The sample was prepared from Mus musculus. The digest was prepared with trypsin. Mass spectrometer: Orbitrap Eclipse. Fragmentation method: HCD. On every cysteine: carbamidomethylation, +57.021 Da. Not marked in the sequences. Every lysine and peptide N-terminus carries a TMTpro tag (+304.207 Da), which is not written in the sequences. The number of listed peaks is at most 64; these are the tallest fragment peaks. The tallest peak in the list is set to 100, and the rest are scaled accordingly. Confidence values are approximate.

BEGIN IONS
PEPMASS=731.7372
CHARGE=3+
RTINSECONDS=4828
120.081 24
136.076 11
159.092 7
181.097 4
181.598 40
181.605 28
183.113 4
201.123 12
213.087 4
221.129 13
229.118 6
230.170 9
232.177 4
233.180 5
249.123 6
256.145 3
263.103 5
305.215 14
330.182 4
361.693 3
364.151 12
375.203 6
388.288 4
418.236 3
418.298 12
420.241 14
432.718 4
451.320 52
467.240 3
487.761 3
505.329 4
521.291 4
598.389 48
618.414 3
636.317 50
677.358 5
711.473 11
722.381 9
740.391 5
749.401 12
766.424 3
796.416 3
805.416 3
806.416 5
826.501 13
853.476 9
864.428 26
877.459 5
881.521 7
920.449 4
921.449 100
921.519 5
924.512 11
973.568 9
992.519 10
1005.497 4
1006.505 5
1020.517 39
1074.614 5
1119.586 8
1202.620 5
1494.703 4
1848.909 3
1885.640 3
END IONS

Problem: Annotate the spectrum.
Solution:
F immonium: 120.08
int. VT-H2O: 183.11
int. VT: 201.12
int. TF-CO: 221.13
int. DL: 229.12
int. TF: 249.12
int. FD: 263.10
tag ion: 305.22
int. TFD: 364.15
b1+: 420.24
y1+: 451.32
b2+: 521.29
y2+: 598.39
b3+: 636.32
y3+: 711.47
b4+: 749.40
y4+: 826.50
b5+: 864.43
b6+: 921.45
y5+: 973.57
a7+: 992.52
b7+: 1020.52
y6+: 1074.61
b8+: 1119.59
b9-H2O+: 1202.62

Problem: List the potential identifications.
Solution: DTDLDGVVTFDLFK (99%)

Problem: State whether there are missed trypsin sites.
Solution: Zero.

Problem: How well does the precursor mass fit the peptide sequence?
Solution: From the calculated m/z, 731.7360, an error of +1.6 ppm follows.